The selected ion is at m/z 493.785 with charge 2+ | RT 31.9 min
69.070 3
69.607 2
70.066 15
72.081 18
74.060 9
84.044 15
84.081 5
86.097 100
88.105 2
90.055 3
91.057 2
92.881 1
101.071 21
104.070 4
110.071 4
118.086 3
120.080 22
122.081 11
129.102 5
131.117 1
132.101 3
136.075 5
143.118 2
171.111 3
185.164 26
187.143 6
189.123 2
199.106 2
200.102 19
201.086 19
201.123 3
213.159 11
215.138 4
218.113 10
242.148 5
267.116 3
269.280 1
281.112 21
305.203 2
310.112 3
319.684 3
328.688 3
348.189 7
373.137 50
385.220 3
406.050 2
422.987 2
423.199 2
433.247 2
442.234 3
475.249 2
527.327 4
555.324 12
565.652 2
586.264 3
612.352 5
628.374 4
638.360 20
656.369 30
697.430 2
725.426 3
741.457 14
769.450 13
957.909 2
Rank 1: RIDGITIQA (confidence 0.99)
PTMs: none | Calculated monoisotopic mass: 985.5556 Da | Matched intensity: 52% | Species: Homo sapiens | Residues the ladder does not order: R1-D3
Assignments: 74.060 -> imm(T), 84.044 -> imm(Q-NH3), 86.097 -> imm(L/I), 90.055 -> y1, 101.071 -> imm(Q), 200.102 -> y2-H2O, 201.086 -> y2-NH3, 218.113 -> y2, 319.684 -> b6-H2O++, 328.688 -> b6++, 385.220 -> b3, 442.234 -> b4, 527.327 -> y5-H2O, 555.324 -> b5, 628.374 -> a6, 638.360 -> b6-H2O, 656.369 -> b6, 741.457 -> a7, 769.450 -> b7

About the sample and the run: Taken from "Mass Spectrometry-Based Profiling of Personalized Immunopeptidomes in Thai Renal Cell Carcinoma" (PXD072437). The sample is from Homo sapiens. Proteolytic digestion was not part of the sample preparation. The peptides were measured on Q Exactive HF.